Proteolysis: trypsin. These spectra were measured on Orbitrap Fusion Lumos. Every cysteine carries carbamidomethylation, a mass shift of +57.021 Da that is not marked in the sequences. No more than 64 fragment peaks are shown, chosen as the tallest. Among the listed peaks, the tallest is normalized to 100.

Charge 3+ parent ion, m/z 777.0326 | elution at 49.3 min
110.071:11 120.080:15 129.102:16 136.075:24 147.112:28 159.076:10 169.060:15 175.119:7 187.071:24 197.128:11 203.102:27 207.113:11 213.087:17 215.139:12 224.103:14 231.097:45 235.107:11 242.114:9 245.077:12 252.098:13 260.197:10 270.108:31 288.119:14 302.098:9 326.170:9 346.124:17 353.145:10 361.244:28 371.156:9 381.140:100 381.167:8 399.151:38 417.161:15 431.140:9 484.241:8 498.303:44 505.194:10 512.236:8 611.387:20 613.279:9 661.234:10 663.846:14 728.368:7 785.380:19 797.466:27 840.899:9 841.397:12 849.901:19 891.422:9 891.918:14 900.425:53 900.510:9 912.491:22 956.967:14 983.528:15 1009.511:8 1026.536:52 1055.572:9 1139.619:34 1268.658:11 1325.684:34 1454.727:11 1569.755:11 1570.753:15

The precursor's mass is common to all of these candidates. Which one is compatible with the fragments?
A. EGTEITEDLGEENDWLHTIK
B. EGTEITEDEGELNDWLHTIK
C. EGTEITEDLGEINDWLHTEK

Best fit: B

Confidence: firm, 99%
Ions assigned: 110.071 immonium H | 129.102 y1-H2O | 147.112 y1 | 159.076 a2 | 169.060 b2-H2O | 187.071 b2 | 197.128 int. IT-H2O | 203.102 int. TE-CO | 213.087 int. TE-H2O | 215.139 int. IT | 231.097 int. TE | 245.077 int. ED | 260.197 y2 | 270.108 b3-H2O | 288.119 b3 | 302.098 int. DEG | 346.124 int. TED | 361.244 y3 | 399.151 b4-H2O | 417.161 b4 | 431.140 int. EDEG | 498.303 y4 | 512.236 b5-H2O | 611.387 y5 | 613.279 b6-H2O | 785.380 y13++ | 797.466 y6 | 840.899 y14-H2O++ | 841.397 y14-H2O++ isotope | 849.901 y14++ | 891.422 y15-H2O++ | 891.918 y15-NH3++ | 900.425 y15++ | 912.491 y7 | 956.967 y16++ | 1009.511 y8-NH3 | 1026.536 y8 | 1139.619 y9 | 1268.658 y10 | 1325.684 y11 | 1454.727 y12 | 1569.755 y13 | 1570.753 y13 isotope